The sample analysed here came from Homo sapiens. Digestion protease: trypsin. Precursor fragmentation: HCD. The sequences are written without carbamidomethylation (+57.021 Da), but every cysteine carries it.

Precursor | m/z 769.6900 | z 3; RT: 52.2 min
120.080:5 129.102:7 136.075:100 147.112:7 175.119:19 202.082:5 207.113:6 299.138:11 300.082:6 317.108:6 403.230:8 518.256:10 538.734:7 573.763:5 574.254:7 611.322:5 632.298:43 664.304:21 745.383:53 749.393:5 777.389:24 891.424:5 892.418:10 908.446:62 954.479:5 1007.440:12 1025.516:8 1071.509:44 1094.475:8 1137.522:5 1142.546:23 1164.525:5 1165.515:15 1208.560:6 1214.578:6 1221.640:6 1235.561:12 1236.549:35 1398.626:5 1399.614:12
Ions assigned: 175.12 -> y1 | 403.23 -> y3 | 518.26 -> y4 | 632.30 -> y5 | 745.38 -> y6 | 908.45 -> y7 | 1071.51 -> y8 | 1142.55 -> y9 | 664.30 -> b5 | 777.39 -> b6 | 892.42 -> b7 | 1007.44 -> b8 | 1094.48 -> b9 | 1165.52 -> b10 | 1236.55 -> b11 | 1399.61 -> b12 | 891.42 -> y7-NH3 | 1398.63 -> y12-NH3 | 538.73 -> b9-H2O(2+) | 574.25 -> b10-H2O(2+) | 749.39 -> a6 | 1137.52 -> a10 | 1208.56 -> a11 | 136.08 -> immonium Y
Top hit: SREYQLN[+0.9840]DSAAYYLNDLDR
P(correct): 99%
Lower-ranked matches: none
Modified residues: deamidation on N7
Chemical formula: C99H147N27O37
Matched intensity: 84%
Observed mass: 2306.048 Da
Order not fixed by the main ion series: S1-Q5, L17-D18